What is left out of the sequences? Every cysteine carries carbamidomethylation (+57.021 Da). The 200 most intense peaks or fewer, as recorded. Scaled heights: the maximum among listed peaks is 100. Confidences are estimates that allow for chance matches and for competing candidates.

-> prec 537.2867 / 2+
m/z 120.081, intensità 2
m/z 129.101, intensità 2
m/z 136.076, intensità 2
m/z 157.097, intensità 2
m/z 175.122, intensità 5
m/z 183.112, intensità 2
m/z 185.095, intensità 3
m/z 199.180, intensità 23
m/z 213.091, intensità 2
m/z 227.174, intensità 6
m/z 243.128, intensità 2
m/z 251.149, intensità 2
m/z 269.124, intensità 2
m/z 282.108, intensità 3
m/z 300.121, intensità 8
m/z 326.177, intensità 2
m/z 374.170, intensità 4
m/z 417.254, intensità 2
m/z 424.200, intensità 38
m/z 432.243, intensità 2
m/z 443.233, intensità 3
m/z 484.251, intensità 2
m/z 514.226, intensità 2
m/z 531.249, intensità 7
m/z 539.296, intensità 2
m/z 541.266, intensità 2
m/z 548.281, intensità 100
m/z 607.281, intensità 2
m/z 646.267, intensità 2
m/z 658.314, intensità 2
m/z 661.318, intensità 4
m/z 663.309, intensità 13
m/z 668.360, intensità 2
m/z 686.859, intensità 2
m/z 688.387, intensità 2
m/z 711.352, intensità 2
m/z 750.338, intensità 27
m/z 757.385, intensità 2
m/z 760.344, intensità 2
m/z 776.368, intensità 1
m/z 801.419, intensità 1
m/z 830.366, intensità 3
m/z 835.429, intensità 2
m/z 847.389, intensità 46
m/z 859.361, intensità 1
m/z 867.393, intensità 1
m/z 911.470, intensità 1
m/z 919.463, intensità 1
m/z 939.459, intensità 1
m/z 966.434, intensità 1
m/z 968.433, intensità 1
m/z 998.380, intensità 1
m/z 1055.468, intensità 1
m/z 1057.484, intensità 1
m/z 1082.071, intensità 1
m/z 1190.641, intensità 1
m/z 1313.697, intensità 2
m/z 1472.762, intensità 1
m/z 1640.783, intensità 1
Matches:
1. LLPSDPFER (near certain, 99%)
Matched intensity: 78% | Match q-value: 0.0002 | Measured neutral mass: 1072.559 Da | Residues the ladder does not order: P6-E8
Fragment annotation:
120.081  imm F
175.122  y1
199.180  a2
227.174  b2
282.108  internal PSD-H2O
300.121  internal PSD
374.170  internal PFE
424.200  y7(2+)
531.249  y4-NH3
548.281  y4
663.309  y5
750.338  y6
830.366  y7-NH3
847.389  y7

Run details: Sample species: Cyprinus carpio. Sample conditions: material: skin mucus; treatment: non-exposed control; group: non-exposed control. The digestion used trypsin. Data acquired on TripleTOF 5600.